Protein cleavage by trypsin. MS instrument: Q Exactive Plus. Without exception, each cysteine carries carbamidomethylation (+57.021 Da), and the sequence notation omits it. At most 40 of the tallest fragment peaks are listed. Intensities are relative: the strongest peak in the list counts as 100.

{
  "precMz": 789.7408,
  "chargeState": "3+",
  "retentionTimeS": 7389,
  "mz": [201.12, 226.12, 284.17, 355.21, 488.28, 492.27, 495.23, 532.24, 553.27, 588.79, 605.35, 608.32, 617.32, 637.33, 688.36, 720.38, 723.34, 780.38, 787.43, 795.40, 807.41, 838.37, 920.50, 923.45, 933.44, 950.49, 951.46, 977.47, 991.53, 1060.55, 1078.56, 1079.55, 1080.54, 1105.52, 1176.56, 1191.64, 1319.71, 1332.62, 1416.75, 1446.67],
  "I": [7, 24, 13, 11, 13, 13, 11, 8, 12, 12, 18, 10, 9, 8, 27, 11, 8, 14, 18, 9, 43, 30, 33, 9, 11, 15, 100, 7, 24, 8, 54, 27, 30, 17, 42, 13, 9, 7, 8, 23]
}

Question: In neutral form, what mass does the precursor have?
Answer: Taking the proton mass 1.00728 off the m/z and then multiplying by 3 gives 2366.201 Da.

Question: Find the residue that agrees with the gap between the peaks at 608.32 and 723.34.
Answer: Between the peaks lies a gap of 115.02, matching aspartate (D), for which the residue mass is 115.03.

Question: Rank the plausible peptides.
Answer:
1. ASAAGHLDDLPGALSALSDLHAHK	99%

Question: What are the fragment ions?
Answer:
* 201.12 = internal LS
* 226.12 = internal PGA
* 284.17 = y2
* 355.21 = y3
* 492.27 = y4
* 495.23 = b6
* 553.27 = b12^2
* 588.79 = b13^2
* 605.35 = y5
* 608.32 = b7
* 720.38 = y6
* 723.34 = b8
* 807.41 = y7
* 838.37 = b9
* 920.50 = y8
* 933.44 = b10-H2O
* 951.46 = b10
* 991.53 = y9
* 1060.55 = y10-H2O
* 1078.56 = y10
* 1105.52 = b12
* 1176.56 = b13
* 1191.64 = y11
* 1319.71 = y13
* 1416.75 = y14

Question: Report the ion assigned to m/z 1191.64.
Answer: m/z 1191.64 = y11; the last 11 residues (LSALSDLHAHK), charge 1+.